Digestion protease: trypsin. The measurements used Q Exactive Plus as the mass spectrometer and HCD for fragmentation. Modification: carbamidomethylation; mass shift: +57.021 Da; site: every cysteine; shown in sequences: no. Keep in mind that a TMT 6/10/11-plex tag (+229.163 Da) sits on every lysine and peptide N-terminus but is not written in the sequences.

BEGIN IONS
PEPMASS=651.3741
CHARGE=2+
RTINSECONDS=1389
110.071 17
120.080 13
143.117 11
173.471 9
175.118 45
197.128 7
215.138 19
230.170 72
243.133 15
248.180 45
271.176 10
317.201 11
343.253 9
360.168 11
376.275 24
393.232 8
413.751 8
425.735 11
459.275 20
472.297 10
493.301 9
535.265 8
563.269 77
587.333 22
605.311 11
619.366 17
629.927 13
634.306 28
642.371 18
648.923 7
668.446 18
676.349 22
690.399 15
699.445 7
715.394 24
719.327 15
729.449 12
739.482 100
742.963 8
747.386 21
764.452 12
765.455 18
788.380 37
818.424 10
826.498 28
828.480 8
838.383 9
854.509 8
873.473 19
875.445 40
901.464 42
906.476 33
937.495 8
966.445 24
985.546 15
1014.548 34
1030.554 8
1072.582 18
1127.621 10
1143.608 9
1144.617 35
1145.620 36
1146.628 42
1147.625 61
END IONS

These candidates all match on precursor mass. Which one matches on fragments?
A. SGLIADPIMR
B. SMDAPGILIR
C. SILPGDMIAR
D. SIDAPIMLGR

B. The matched b and y ions number 4 for A, 12 for B, 5 for C and 5 for D.

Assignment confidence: 0.99
Peak annotations:
y7 739.482
b3 563.269
intact tag 230.170
y1 175.118
b7 901.464
b6 788.380
b8 1014.548
b4 634.306
a7 873.473
parent-H2O²⁺ 642.371
y6 668.446
y9 985.546
b1 317.201
y2-NH3 271.176
b9 1127.621
y8 854.509